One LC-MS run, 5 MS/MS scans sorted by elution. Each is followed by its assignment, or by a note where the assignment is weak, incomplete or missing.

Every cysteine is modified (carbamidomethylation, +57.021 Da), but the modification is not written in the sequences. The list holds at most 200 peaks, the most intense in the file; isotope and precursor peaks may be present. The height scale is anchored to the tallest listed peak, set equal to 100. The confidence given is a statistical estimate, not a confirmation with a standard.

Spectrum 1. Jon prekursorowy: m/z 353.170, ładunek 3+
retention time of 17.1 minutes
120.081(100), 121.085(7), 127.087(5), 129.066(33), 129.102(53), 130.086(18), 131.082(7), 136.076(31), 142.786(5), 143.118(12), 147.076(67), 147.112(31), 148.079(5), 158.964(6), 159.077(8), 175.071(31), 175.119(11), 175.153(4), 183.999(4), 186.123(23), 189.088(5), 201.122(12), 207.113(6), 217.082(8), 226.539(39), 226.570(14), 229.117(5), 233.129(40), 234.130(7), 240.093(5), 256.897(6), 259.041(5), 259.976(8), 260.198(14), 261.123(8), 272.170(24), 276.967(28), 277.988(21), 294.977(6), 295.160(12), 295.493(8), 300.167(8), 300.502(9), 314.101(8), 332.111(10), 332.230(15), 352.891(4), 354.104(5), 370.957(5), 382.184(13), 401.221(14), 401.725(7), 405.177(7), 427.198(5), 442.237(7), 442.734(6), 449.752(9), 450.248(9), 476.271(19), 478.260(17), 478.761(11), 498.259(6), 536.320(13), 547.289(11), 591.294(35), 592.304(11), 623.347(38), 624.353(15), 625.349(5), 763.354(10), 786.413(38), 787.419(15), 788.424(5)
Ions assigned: 175.12 y1 +R, 547.29 y4 +DKE, 763.35 y6 +SE, 382.18 b3 +FFS, 120.08 F immonium, 121.09 F immonium iso1
Candidate peptides:
1) FFSEDKER, unlikely, 30%
Measured neutral mass: 1056.488 Da
Probably co-isolated: SSPYSGFGKK/3 at m/z 353.18, with 147.11 y1, 175.07 b2, 332.23 y3, 536.32 y5, 623.35 y6, 786.41 y7

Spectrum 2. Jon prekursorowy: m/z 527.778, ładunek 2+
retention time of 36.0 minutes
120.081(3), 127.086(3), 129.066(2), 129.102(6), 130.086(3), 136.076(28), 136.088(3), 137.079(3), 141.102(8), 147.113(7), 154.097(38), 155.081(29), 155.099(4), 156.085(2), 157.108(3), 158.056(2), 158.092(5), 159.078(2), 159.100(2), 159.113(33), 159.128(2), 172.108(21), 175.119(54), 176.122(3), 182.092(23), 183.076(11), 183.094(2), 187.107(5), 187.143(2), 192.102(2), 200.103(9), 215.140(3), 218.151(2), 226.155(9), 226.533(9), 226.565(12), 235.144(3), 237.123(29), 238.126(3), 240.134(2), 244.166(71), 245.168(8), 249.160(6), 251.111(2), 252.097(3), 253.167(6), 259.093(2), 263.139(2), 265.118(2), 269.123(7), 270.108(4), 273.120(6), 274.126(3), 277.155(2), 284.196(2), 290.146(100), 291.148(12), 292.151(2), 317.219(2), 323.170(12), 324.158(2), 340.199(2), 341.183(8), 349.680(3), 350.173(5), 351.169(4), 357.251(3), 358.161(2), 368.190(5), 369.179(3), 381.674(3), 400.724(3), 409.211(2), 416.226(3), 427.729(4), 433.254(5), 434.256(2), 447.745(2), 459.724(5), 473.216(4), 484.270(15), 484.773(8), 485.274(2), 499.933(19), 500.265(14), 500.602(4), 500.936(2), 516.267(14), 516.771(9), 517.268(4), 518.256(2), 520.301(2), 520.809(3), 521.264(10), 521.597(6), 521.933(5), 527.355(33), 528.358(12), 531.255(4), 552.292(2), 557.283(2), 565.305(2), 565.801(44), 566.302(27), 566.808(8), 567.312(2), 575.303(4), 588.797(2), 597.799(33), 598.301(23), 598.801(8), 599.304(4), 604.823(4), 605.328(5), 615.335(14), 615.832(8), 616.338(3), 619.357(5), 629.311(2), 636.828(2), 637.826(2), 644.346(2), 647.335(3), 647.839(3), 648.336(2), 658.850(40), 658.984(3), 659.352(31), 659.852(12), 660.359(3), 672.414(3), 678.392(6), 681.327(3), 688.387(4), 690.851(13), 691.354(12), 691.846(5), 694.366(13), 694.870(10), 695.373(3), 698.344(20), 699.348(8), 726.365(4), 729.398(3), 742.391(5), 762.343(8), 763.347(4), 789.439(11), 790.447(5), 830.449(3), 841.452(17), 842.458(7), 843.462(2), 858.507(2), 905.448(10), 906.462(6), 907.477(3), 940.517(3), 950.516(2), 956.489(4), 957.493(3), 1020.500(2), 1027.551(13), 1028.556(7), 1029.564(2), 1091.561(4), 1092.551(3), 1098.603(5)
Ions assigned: none
Candidate peptides: unknown
Measured neutral mass: 1053.541 Da

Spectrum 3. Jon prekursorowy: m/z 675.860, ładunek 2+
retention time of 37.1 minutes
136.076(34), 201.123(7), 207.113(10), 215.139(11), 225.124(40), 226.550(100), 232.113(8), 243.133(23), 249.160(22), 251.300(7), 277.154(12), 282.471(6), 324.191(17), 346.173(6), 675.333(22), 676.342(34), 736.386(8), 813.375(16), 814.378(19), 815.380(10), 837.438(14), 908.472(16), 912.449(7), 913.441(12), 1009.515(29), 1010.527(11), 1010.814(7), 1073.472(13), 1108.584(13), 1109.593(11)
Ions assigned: none
Candidate peptides: no reliable match
Measured neutral mass: 1349.705 Da

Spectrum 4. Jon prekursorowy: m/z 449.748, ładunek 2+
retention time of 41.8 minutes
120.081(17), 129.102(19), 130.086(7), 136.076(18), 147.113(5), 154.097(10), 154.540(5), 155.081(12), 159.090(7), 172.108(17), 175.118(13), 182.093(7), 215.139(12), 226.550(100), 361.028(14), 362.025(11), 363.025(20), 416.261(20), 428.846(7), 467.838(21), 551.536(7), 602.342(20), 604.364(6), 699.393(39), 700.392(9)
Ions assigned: 175.12 y1 +R, 416.26 y4 +GLA, 602.34 y5 +W, 699.39 y6 +P, 182.09 b2-H2O, 172.11 a2, 159.09 W immonium, 700.39 y6 iso1
Candidate peptides:
1) QAPWGLAR, probable, 95%
Elemental formula: C41H63N13O10
Measured neutral mass: 897.481 Da

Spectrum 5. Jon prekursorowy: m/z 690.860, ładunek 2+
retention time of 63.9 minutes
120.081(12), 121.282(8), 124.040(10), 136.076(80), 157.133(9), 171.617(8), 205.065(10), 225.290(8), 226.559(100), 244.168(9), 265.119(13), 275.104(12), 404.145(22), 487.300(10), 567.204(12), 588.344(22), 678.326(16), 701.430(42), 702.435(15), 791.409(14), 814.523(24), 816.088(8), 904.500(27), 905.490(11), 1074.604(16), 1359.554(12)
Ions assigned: none
Candidate peptides: none found
Measured neutral mass: 1379.705 Da

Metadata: Organism: Fomitopsis pinicola. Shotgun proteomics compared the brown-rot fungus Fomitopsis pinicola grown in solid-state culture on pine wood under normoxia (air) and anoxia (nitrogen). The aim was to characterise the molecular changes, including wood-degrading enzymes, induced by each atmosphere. Proteolysis was carried out with trypsin. The peptides were measured on Orbitrap Exploris 480.